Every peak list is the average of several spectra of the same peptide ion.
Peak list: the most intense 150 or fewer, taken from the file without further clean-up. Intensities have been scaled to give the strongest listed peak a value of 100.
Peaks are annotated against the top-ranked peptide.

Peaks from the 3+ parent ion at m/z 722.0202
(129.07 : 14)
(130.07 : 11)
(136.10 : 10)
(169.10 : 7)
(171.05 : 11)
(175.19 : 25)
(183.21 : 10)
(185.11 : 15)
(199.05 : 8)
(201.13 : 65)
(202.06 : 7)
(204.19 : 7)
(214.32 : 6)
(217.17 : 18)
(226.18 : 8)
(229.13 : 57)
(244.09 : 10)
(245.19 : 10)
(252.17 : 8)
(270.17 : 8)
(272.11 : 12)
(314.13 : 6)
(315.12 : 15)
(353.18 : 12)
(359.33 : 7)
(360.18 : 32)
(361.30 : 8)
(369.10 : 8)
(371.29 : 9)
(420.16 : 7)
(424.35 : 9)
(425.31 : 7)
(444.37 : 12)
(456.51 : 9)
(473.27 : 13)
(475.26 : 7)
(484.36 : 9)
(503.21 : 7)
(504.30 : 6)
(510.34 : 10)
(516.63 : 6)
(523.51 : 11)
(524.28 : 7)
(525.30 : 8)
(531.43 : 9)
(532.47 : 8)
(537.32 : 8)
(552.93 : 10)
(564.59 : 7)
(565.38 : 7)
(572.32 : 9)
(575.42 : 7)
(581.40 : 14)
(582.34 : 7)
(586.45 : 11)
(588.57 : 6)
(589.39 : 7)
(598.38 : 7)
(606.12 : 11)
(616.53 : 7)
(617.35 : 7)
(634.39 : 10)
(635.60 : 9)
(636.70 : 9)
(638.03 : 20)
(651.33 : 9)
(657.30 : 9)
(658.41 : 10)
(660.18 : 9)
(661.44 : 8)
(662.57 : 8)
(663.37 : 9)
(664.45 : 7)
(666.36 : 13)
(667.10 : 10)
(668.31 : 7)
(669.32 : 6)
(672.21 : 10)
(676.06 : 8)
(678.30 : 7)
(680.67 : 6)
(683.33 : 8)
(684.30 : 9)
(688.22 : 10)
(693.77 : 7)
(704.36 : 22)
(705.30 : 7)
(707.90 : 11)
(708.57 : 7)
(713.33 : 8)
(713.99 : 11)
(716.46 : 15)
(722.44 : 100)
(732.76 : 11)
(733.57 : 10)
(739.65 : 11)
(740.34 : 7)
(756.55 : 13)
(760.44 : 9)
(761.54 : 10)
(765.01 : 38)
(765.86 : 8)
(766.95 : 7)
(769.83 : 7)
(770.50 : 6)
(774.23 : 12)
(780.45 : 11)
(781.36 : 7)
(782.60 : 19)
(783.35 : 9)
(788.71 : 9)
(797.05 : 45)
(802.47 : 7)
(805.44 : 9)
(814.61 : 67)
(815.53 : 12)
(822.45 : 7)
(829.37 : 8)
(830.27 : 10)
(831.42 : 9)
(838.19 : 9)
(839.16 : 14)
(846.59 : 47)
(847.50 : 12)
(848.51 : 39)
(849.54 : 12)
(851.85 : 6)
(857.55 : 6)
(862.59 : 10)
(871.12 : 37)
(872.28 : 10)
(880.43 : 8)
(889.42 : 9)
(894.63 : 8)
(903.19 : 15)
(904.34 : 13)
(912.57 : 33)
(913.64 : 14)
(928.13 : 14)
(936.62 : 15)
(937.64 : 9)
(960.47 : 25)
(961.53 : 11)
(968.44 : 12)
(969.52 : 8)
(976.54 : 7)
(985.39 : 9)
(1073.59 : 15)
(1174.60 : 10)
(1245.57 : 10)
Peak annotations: y1 +R 175.19; y4 +GVL 444.37; y5 +H 581.40; y8 +PSM(ox) 912.57; y9++ +H 525.30; y10++ +Q 589.39; y11++ +P 638.03; y14++ +NM(ox)G 797.05; y15++ +V 846.59; y16++ +I 903.19; b2 +DL 229.13; b3 +M 360.18; b4 +I 473.27; b5 +V 572.32; b16++ 889.42; a2 201.13; y12++ or b12-H2O++ 666.36; b3 isotope 361.30; y5 isotope 582.34; y8 isotope 913.64
Interpretation: DLMIVNM(ox)GPQHPSM(ox)HGVLR (0.99)
PTMs: oxidation on M7 and oxidation on M14
Theoretical neutral mass: 2163.0387 Da
Stretches of unproven order: D1-L2, N6-G8, P12-M14, V17-L18

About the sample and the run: Organism(s): Zea mays. Fragmentation by HCD. Fragment masses are of low resolution, good to about 0.5 m/z.